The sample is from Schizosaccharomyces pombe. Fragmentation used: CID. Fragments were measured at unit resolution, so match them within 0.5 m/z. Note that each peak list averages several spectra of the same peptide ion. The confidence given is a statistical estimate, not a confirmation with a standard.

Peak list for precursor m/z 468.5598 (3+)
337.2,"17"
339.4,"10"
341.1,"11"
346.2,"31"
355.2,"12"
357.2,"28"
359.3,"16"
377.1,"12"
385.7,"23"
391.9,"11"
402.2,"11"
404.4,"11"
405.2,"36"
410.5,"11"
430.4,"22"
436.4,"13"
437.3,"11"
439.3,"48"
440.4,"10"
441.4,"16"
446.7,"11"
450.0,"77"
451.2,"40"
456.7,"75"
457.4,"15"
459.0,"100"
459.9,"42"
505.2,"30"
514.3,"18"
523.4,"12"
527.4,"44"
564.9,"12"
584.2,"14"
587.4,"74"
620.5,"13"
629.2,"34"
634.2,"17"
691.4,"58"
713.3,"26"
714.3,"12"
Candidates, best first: {"KTEPAGEGEQTEK": "99%"}
Explained intensity: 40%
Order taken from the database: K1-E3, P4-A5, Q10-T11
Marked peaks: 505.2 (y4); 634.2 (y5); 691.4 (y6); 346.2 (y6 2+); 439.3 (y8 2+); 523.4 (y10 2+); 527.4 (b5); 584.2 (b6); 713.3 (b7); 357.2 (b7 2+); 385.7 (b8 2+); 564.9 (b11 2+); 629.2 (b12 2+); 341.1 (b3-H2O); 359.3 (b3 or y3-H2O); 514.3 (b10 2+ or y10-H2O 2+); 714.3 (b7 iso1)